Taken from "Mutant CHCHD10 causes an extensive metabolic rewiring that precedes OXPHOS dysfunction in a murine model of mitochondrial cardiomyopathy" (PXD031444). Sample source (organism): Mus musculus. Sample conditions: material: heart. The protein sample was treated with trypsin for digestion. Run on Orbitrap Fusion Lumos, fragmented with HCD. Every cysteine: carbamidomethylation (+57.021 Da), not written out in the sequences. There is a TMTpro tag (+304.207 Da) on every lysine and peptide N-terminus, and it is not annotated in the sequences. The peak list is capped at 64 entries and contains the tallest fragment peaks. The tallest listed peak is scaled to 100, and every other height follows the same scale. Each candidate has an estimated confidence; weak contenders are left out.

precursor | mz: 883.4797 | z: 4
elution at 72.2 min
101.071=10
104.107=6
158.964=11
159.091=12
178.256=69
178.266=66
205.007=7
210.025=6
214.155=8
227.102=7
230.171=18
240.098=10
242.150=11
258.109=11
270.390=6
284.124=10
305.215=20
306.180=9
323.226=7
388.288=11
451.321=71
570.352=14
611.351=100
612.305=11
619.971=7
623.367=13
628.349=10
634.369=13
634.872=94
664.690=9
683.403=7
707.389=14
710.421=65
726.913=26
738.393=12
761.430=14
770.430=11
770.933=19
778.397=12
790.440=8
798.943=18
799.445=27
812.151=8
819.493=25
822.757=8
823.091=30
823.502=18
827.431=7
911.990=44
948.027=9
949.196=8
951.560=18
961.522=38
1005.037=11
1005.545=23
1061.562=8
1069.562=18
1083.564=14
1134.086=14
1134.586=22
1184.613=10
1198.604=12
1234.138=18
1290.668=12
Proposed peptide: SLSDKEPSSGPEVSEEQALQLVCK picked at isotope +1 (more likely than not); or SLSDKEPSSGPEVSEEQ(deam)ALQLVCK (less likely)
The 1 Da shift has two readings: isotope or deamidation.
Measured neutral mass: 3529.890 Da (M+1 peak)
Fragment matches for the first candidate:
101.071=10 = Imm-Q
104.107=6 = unassigned
158.964=11 = unassigned
159.091=12 = unassigned
178.256=69 = unassigned
178.266=66 = unassigned
205.007=7 = unassigned
210.025=6 = unassigned
214.155=8 = LQ-CO internal
227.102=7 = EP internal
230.171=18 = unassigned
240.098=10 = EQ-H2O internal
242.150=11 = LQ internal
258.109=11 = EQ internal
270.390=6 = unassigned
284.124=10 = GPE internal
305.215=20 = intact tag
306.180=9 = y2++
323.226=7 = unassigned
388.288=11 = unassigned
451.321=71 = y1+
570.352=14 = b5++
611.351=100 = y2+
612.305=11 = unassigned
619.971=7 = unassigned
623.367=13 = unassigned
628.349=10 = unassigned
634.369=13 = unassigned
634.872=94 = b6++
664.690=9 = unassigned
683.403=7 = b7++
707.389=14 = b4+
710.421=65 = y3+
726.913=26 = b8++
738.393=12 = unassigned
761.430=14 = unassigned
770.430=11 = b9++
770.933=19 = b9++ isotope
778.397=12 = unassigned
790.440=8 = unassigned
798.943=18 = b10++
799.445=27 = b10++ isotope
812.151=8 = unassigned
819.493=25 = unassigned
822.757=8 = unassigned
823.091=30 = unassigned
823.502=18 = y4+
827.431=7 = unassigned
911.990=44 = b12++
948.027=9 = unassigned
949.196=8 = unassigned
951.560=18 = y5+
961.522=38 = b13++
1005.037=11 = b14++
1005.545=23 = b14++ isotope
1061.562=8 = unassigned
1069.562=18 = b15++
1083.564=14 = unassigned
1134.086=14 = b16++
1134.586=22 = b16++ isotope
1184.613=10 = unassigned
1198.604=12 = unassigned
1234.138=18 = unassigned
1290.668=12 = unassigned